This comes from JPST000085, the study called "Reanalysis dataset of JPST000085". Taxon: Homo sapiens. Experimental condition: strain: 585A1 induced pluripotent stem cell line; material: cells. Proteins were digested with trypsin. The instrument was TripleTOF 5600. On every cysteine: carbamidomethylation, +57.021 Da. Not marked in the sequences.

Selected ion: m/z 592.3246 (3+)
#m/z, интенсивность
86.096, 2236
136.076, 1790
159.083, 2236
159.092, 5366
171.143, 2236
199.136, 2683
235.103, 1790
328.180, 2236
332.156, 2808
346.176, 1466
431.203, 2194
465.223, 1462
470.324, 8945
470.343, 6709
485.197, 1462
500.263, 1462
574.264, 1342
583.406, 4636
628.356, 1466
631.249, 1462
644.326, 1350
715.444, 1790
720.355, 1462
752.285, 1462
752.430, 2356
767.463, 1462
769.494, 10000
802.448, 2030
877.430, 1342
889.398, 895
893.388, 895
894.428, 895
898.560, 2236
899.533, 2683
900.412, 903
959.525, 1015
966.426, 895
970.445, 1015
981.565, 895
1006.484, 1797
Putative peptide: VVELSYWEWLPLLK
Reliability: probable
Also possible: nothing close
Chemical formula: C89H131N17O21
Matched intensity: 43%
Bonds covered: 5 of 13
Taxon: Homo sapiens
Measured neutral mass: 1773.952 Da
Marked peaks: {"86.096": "imm(L/I)", "136.076": "imm(Y)", "159.092": "imm(W)", "171.143": "a2", "328.180": "b3", "470.324": "y4", "583.406": "y5", "769.494": "y6", "877.430": "b7", "1006.484": "b8"}